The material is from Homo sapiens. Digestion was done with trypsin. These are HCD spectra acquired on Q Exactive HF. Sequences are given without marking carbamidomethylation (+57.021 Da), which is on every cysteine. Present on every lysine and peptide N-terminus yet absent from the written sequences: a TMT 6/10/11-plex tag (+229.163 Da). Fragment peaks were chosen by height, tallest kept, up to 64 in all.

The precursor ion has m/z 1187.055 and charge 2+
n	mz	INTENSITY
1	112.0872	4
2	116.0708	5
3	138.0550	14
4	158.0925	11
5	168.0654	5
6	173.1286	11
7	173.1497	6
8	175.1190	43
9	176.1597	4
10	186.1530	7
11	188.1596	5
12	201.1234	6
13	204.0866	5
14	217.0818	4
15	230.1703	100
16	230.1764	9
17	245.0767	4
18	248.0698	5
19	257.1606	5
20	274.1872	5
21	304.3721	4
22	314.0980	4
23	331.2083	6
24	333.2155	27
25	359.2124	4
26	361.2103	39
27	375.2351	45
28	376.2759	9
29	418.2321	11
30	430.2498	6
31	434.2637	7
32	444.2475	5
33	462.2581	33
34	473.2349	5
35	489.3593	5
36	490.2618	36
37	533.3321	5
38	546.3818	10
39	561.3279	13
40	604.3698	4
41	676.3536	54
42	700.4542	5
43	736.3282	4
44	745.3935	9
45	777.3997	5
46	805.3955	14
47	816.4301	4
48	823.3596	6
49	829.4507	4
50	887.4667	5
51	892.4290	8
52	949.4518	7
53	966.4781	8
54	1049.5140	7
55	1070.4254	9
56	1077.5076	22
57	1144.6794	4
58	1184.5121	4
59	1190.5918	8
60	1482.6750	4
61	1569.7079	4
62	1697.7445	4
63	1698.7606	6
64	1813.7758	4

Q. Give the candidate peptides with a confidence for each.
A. MTVDESGQLISCSMDDTVR, probability 99%

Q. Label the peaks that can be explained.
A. {"230.1703": "cleaved tag", "676.3536": "b4", "375.2351": "y3", "175.1190": "y1", "361.2103": "b1", "490.2618": "y4", "462.2581": "b2", "333.2155": "a1", "1077.5076": "b8", "805.3955": "b5", "561.3279": "b3", "158.0925": "y1-NH3", "173.1286": "internal-TV-CO", "1070.4254": "y9", "892.4290": "b6", "1190.5918": "b9", "1049.5140": "a8", "434.2637": "a2", "949.4518": "b7", "1698.7606": "y15 13C", "201.1234": "internal-TV", "823.3596": "y7", "248.0698": "internal-SC", "274.1872": "y2", "777.3997": "a5", "257.1606": "y2-NH3", "444.2475": "b2-H2O", "533.3321": "a3", "473.2349": "y4-NH3", "112.0872": "imm R-NH3", "736.3282": "y6", "1697.7445": "y15", "217.0818": "internal-ES", "245.0767": "internal-DE"}

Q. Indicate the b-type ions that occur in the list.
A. b1, b2, b3, b4, b5, b6, b7, b8 and b9.

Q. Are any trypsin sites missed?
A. There are none.